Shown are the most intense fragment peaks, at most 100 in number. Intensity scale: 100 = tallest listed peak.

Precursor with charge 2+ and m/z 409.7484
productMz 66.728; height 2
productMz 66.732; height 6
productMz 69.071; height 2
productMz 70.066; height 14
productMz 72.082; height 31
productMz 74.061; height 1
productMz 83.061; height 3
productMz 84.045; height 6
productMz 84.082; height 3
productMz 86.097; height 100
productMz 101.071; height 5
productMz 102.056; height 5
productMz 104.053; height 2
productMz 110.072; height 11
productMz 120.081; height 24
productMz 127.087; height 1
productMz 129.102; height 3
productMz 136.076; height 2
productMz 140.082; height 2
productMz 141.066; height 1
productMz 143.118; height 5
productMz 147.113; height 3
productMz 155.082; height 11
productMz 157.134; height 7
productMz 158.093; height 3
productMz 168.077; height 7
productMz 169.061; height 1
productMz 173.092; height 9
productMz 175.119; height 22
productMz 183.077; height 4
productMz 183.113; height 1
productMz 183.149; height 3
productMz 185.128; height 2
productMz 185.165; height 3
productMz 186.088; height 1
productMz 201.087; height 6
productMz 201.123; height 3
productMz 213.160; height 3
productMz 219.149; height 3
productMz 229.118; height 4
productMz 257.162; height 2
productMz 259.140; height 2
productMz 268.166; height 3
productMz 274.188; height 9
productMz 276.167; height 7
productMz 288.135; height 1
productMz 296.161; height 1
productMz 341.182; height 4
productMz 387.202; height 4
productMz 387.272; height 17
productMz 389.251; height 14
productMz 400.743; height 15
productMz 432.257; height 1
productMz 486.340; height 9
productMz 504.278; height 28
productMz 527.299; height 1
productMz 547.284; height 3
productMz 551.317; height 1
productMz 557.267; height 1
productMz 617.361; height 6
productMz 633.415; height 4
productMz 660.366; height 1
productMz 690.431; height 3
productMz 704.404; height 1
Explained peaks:
72.082 → imm(V)
84.045 → imm(Q-NH3)
86.097 → imm(L/I)
101.071 → a1
120.081 → imm(F)
158.093 → a2
168.077 → b2-H2O
169.061 → b2-NH3
175.119 → y1
185.165 → int VI-CO
186.088 → b2
213.160 → int VI
257.162 → y2-NH3
274.188 → y2
387.272 → y3
400.743 → precursor-H2O^2
486.340 → y4
527.299 → b5-H2O
633.415 → y5
690.431 → y6
Peptide candidates:
- QGFVIVR (99%)
Intensity explained: 57%
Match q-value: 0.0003
Protein match: Lyso-ornithine lipid acyltransferase (Pden_4507, A1BAM7)
Residues: 241-247
Precursor neutral mass: 817.482 Da
Residues the ladder does not order: none

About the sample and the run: The sample comes from Paracoccus denitrificans PD1222. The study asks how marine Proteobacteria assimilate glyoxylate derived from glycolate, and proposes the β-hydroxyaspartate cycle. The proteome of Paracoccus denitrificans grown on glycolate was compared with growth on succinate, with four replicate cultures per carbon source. Sample details: strain: PD1222; material: cells; time: mid-exponential phase; extract: SDS lysate, tryptic peptides (SP3). Digestion protease: trypsin. These spectra were measured on Q Exactive.